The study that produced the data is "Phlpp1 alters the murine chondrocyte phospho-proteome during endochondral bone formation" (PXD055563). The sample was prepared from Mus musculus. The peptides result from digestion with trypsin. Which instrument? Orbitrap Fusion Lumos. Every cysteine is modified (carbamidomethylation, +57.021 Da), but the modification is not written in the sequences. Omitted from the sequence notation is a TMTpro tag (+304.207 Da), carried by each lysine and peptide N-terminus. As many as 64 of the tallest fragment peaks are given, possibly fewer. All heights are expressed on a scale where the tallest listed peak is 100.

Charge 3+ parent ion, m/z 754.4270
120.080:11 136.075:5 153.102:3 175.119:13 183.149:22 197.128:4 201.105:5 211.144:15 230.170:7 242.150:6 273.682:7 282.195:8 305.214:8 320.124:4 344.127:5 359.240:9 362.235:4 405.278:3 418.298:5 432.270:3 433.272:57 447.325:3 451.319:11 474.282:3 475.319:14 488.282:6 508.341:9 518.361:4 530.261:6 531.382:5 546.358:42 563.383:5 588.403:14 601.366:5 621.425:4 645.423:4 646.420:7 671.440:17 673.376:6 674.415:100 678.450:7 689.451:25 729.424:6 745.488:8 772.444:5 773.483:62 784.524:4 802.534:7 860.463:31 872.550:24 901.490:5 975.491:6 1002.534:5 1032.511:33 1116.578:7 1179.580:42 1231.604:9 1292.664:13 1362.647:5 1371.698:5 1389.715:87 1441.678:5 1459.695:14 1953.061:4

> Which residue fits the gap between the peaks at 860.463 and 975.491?
Subtraction gives 115.028, which matches the residue mass of aspartate (D) (115.027).

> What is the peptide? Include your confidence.
QLQVVPLFGDMQIELAR
Confidence: 0.99

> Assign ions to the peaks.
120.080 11 imm(F)
136.075 5 ?
153.102 3 ?
175.119 13 y_1
183.149 22 internal PL-CO
197.128 4 internal VP
201.105 5 ?
211.144 15 internal PL
230.170 7 ?
242.150 6 internal LQ
273.682 7 ?
282.195 8 ?
305.214 8 cleaved tag
320.124 4 internal FGD
344.127 5 ?
359.240 9 y_3
362.235 4 ?
405.278 3 a_1
418.298 5 ?
432.270 3 ?
433.272 57 b_1
447.325 3 ?
451.319 11 ?
474.282 3 ?
475.319 14 ?
488.282 6 y_4
508.341 9 ?
518.361 4 a_2
530.261 6 internal PLFGD
531.382 5 ?
546.358 42 b_2
563.383 5 ?
588.403 14 ?
601.366 5 y_5
621.425 4 ?
645.423 4 ?
646.420 7 a_3
671.440 17 ?
673.376 6 ?
674.415 100 b_3
678.450 7 ?
689.451 25 ?
729.424 6 y_6
745.488 8 a_4
772.444 5 ?
773.483 62 b_4
784.524 4 ?
802.534 7 ?
860.463 31 y_7
872.550 24 b_5
901.490 5 ?
975.491 6 y_8
1002.534 5 ?
1032.511 33 y_9
1116.578 7 ?
1179.580 42 y_10
1231.604 9 ?
1292.664 13 y_11
1362.647 5 ?
1371.698 5 y_12-H2O
1389.715 87 y_12
1441.678 5 ?
1459.695 14 ?
1953.061 4 ?